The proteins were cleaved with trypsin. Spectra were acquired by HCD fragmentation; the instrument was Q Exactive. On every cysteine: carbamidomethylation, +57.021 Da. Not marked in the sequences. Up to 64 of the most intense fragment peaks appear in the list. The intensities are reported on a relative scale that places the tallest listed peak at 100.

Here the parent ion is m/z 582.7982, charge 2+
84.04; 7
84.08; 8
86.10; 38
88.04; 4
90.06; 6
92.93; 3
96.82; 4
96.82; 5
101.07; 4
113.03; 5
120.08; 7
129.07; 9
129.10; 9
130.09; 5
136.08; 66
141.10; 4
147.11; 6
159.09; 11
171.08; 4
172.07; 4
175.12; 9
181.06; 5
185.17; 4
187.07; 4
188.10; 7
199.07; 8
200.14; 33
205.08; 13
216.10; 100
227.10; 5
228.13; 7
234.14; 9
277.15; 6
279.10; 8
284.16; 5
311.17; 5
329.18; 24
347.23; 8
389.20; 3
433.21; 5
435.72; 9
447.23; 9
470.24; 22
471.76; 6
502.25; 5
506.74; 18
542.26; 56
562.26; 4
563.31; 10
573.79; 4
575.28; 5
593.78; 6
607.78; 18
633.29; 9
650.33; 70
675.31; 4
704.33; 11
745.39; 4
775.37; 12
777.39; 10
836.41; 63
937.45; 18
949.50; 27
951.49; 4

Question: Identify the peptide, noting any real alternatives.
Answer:
1) TNLWSSELSK, 0.99

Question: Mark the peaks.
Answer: 216.10 (b2); 650.33 (y6); 836.41 (y7); 86.10 (imm(L/I)); 200.14 (internal NL-CO); 949.50 (y8); 329.18 (b3); 159.09 (imm(W)); 563.31 (y5); 234.14 (y2); 129.10 (y1-H2O); 347.23 (y3); 199.07 (b2-NH3); 84.08 (imm(K-NH3)); 228.13 (internal NL); 188.10 (a2); 84.04 (imm(E-H2O)); 147.11 (y1); 130.09 (y1-NH3); 311.17 (b3-H2O); 573.79 (precursor-H2O^2)

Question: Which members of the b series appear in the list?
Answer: b2 and b3.

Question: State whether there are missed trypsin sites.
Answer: Zero missed sites.

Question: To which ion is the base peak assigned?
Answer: The peak at m/z 216.10 is b2: the first 2 residues (TN), charge 1+.

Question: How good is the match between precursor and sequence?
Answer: Theoretical m/z = 582.7984, thus error = -0.3 ppm.